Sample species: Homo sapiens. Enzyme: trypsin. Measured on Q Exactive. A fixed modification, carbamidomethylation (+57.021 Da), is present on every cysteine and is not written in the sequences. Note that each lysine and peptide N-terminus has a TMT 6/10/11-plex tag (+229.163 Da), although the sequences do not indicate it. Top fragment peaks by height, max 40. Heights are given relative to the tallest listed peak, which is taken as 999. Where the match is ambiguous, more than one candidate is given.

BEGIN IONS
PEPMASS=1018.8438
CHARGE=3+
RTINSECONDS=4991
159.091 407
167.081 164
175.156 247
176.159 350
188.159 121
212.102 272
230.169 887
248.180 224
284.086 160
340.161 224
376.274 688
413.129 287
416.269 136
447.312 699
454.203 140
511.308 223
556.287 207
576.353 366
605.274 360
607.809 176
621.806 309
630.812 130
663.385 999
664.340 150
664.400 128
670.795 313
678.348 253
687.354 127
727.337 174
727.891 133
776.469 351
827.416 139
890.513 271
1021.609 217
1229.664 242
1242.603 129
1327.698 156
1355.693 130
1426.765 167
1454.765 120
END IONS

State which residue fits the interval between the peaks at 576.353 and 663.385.
Gap of 87.032 observed, consistent with residue mass 87.032 for serine (S).

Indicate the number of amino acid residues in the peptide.
22 amino acid residues.

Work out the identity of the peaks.
159.091	immonium W
212.102	int. PN
230.169	cleaved tag
340.161	int. PNQ
376.274	y1
447.312	y2
454.203	int. PNQN
556.287	b3-H3PO4
576.353	y3
605.274	b8 2+
621.806	b9-H3PO4 2+
663.385	y4
670.795	b9 2+
678.348	b10-H3PO4 2+
727.337	b10 2+
776.469	y5
827.416	b5-H3PO4
890.513	y6
1229.664	y9
1242.603	b9-H3PO4
1355.693	b10-H3PO4
1454.765	b11-H3PO4

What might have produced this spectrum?
S[+79.9663]QERDNLGMLVWSPNQNLSEAK (very high)

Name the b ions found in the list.
b8, b9 and b10.

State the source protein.
REST corepressor 1 (RCOR1, Q9UKL0), residues 127 to 148.

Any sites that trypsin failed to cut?
1; cleavage was missed after R4.